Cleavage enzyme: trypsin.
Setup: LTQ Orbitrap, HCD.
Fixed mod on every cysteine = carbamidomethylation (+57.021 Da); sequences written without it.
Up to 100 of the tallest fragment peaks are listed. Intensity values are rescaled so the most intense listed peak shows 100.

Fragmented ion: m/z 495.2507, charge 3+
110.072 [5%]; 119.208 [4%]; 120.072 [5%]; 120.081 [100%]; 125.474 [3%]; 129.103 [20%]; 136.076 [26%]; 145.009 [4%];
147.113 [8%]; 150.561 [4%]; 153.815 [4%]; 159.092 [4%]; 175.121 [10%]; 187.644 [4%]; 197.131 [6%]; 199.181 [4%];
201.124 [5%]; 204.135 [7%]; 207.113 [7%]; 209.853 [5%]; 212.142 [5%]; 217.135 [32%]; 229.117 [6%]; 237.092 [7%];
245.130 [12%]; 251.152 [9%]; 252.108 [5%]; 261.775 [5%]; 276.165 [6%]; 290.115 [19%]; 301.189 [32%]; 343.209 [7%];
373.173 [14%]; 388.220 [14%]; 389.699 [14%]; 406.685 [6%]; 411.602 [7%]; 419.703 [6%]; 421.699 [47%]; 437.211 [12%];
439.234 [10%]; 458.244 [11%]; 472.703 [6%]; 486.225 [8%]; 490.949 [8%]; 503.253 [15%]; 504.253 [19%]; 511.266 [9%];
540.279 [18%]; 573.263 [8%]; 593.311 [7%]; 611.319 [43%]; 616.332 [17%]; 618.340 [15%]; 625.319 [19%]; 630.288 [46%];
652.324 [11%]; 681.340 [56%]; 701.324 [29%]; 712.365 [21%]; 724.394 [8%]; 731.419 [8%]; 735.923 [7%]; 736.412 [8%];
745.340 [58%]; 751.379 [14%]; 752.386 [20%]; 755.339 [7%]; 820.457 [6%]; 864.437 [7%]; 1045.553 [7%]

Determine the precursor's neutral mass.
1482.730 Da, the result of (m/z minus 1.00728) times 3.

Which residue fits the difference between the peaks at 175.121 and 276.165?
The separation is 101.044, consistent with threonine (T) at residue mass 101.048.

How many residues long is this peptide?
It contains 12 residues.

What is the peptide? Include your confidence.
LHLM(ox)NFTATYTR - 99%

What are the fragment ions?
- y1 +R, 175.121
- y2 +T, 276.165
- y3 +Y, 439.234
- y4 +T, 540.279
- y5 +A, 611.319
- y6 +T, 712.365
- b2 +LH, 251.152
- b4 +LM(ox), 511.266
- b5 +N, 625.319
- b7(2+) +FT, 437.211
- y5-H2O, 593.311
- y7-NH3(2+), 421.699
- imm H, 110.072
- imm F, 120.081
- imm Y, 136.076

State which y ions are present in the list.
y1, y2, y3, y4, y5 and y6.

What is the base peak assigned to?
m/z 120.081 is imm F: the immonium ion of phenylalanine.

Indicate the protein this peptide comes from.
5-azacytidine-induced protein 2 (AZI2, Q9H6S1), residues 273 to 284.

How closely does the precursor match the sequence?
A theoretical m/z of 495.2503 puts the error at +0.9 ppm.